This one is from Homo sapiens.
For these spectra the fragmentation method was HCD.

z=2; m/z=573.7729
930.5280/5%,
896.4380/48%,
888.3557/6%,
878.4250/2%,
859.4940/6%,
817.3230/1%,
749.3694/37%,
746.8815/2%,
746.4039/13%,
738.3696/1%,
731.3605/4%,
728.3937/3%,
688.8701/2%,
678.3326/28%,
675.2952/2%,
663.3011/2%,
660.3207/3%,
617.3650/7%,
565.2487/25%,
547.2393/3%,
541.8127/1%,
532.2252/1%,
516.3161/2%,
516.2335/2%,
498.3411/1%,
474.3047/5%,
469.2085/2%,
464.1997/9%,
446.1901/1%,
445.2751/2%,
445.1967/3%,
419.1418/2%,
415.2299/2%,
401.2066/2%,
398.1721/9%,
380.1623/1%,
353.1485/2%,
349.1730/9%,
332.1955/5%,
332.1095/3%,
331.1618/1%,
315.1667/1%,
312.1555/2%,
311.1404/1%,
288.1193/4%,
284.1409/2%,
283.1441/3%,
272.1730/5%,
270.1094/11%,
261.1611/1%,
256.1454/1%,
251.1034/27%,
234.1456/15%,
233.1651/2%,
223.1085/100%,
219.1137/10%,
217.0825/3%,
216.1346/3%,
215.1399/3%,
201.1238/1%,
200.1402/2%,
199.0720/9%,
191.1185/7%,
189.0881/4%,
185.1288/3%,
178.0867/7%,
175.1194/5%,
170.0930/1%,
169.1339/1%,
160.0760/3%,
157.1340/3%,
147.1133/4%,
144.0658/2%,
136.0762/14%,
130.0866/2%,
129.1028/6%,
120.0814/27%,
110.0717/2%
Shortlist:
* SYFALTDDSK, probability 0.99
Protein match: tRNA (guanine-N(7)-)-methyltransferase non-catalytic subunit WDR4 (WDR4, P57081)
Organism: Homo sapiens
Measured neutral mass: 1145.531 Da
Matched peaks:
m/z 147.1133: y1
m/z 234.1456: y2
m/z 349.1730: y3
m/z 464.1997: y4
m/z 565.2487: y5
m/z 678.3326: y6
m/z 749.3694: y7
m/z 896.4380: y8
m/z 251.1034: b2
m/z 398.1721: b3
m/z 469.2085: b4
m/z 129.1028: y1-H2O
m/z 130.0866: y1-NH3
m/z 216.1346: y2-H2O
m/z 331.1618: y3-H2O
m/z 446.1901: y4-H2O
m/z 547.2393: y5-H2O
m/z 660.3207: y6-H2O
m/z 731.3605: y7-H2O
m/z 878.4250: y8-H2O
m/z 380.1623: b3-H2O
m/z 223.1085: a2
m/z 157.1340: int(AL-CO)
m/z 185.1288: int(AL)
m/z 189.0881: int(TD-CO)
m/z 191.1185: int(FA-CO)
m/z 199.0720: int(TD-H2O)
m/z 215.1399: int(LT)
m/z 217.0825: int(TD)
m/z 219.1137: int(FA)
m/z 283.1441: int(YF-CO)
m/z 311.1404: int(YF)
m/z 332.1095: int(TDD)
m/z 332.1955: int(FAL)
m/z 401.2066: int(ALTD)
m/z 419.1418: int(TDDS)
m/z 445.1967: int(LTDD)
m/z 120.0814: imm(F)
m/z 136.0762: imm(Y)